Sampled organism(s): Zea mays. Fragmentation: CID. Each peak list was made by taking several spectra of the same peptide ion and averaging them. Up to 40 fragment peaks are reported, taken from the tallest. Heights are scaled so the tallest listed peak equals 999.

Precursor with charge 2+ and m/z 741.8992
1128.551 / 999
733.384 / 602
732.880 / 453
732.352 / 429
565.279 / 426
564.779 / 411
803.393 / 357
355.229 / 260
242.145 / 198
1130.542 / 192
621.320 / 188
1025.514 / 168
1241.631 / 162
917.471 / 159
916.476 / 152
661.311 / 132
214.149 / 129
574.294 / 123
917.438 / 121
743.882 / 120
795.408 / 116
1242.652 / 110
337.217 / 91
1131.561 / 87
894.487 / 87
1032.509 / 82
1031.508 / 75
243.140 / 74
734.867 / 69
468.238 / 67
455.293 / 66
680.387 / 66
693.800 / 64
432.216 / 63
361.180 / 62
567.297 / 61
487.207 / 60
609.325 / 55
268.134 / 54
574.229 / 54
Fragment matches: 361.180 -> y3, 432.216 -> y4, 574.294 -> y6, 661.311 -> y7, 732.352 -> y8, 803.393 -> y9, 916.476 -> y10, 1031.508 -> y11, 1128.551 -> y12, 564.779 -> y12++, 1241.631 -> y13, 621.320 -> y13++, 242.145 -> b2, 355.229 -> b3, 567.297 -> b5, 680.387 -> b6, 337.217 -> b3-H2O, 214.149 -> a2, 732.880 -> precursor-H2O++, 733.384 -> precursor-NH3++, 468.238 -> internal PDLAA, 565.279 -> y12++ iso1, 917.471 -> y10 iso1, 1032.509 -> y11 iso1, 1242.652 -> y13 iso1
First choice: QIIPDLAASAAAADR
Chance of being right: 99%
Alternatives: none
Explained intensity: 81%
Backbone bonds with an ion: 10 of 14